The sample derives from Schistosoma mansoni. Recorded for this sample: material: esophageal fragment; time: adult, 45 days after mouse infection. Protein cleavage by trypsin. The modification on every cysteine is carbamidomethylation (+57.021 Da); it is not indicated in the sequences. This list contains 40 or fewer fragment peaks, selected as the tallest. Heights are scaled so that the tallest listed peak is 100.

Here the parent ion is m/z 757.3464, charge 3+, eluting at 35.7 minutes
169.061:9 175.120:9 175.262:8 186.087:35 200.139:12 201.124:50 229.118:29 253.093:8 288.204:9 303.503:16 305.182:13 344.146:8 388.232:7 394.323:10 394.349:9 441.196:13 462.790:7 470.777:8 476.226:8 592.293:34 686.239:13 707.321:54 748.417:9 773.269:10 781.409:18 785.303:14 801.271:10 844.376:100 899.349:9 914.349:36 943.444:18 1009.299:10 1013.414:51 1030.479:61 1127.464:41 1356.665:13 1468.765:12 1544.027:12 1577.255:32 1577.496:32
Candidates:
1) VEDCCHLVNISVHDGTESAK (0.99)
Modifications: only the fixed ones
Error: +3.1 ppm
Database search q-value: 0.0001
Precursor neutral mass: 2269.017 Da
Residues the ladder does not order: V1-E2, C4-H6, G15-E17, S18-K20
What each peak is: 844.376 y8, 1030.479 y10, 707.321 y7, 1013.414 b8, 201.124 a2, 1127.464 b9, 914.349 b7, 592.293 y6, 229.118 b2, 943.444 y9, 1356.665 y13, 305.182 y3, 200.139 y2-H2O, 773.269 a6, 801.271 b6, 253.093 HD internal, 344.146 b3